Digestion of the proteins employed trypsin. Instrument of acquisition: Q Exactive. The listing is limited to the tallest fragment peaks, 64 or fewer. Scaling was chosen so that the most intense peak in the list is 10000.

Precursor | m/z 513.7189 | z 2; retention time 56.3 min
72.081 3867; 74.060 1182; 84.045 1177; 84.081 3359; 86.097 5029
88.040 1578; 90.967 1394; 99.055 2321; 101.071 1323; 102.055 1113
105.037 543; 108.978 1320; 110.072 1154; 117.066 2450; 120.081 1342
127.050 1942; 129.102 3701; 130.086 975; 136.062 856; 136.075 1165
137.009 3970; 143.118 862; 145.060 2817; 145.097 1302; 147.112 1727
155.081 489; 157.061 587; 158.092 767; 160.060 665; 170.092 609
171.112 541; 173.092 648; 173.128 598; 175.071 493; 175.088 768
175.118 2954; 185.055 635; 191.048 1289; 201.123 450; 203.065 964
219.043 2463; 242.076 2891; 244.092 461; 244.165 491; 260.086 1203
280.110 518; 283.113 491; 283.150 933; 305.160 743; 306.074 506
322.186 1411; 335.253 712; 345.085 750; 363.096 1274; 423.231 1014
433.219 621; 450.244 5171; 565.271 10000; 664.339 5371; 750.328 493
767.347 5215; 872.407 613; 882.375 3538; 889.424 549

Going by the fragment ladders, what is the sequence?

Precursor: m/z 513.7189; charge: 2+; neutral mass: 1025.423 Da.

y ladder (C-terminus first), start = water + proton (19.018):
y1 175.118: +156.100 = R
y2 322.186: +147.068 = F
y3 450.244: +128.058 = Q
y4 565.271: +115.027 = D
y5 664.339: +99.068 = V
y6 767.347: +103.008 = C
y7 882.375: +115.028 = D
Subtracting the last y ion from MH+: 144.06 = maybe G + S; order not shown

b ladder (N-terminus first), start = proton (1.007):
b2 145.060: +144.053 = maybe G + S; order not shown
b3 260.086: +115.026 = D
b4 363.096: +103.010 = C

Putting the steps together: <gap 144.053>DCVDQFR. This is not a full sequence.

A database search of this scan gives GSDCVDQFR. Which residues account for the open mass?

- GS: calculated 144.053, observed 144.053
The peptide's calculated mass is 1025.424 Da.

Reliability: 99%
Assignments: 72.081 is Imm-V | 84.045 is Imm-Q-NH3 | 88.040 is Imm-D | 101.071 is Imm-Q | 117.066 is a2 | 120.081 is Imm-F | 127.050 is b2-H2O | 145.060 is b2 | 158.092 is y1-NH3 | 175.071 is internal SD-CO | 175.118 is y1 | 185.055 is internal SD-H2O | 191.048 is internal DC-CO | 203.065 is internal SD | 219.043 is internal DC | 242.076 is b3-H2O | 244.092 is internal DQ | 260.086 is b3 | 305.160 is y2-NH3 | 306.074 is internal SDC | 322.186 is y2 | 345.085 is b4-H2O | 363.096 is b4 | 433.219 is y3-NH3 | 450.244 is y3 | 565.271 is y4 | 664.339 is y5 | 750.328 is y6-NH3 | 767.347 is y6 | 882.375 is y7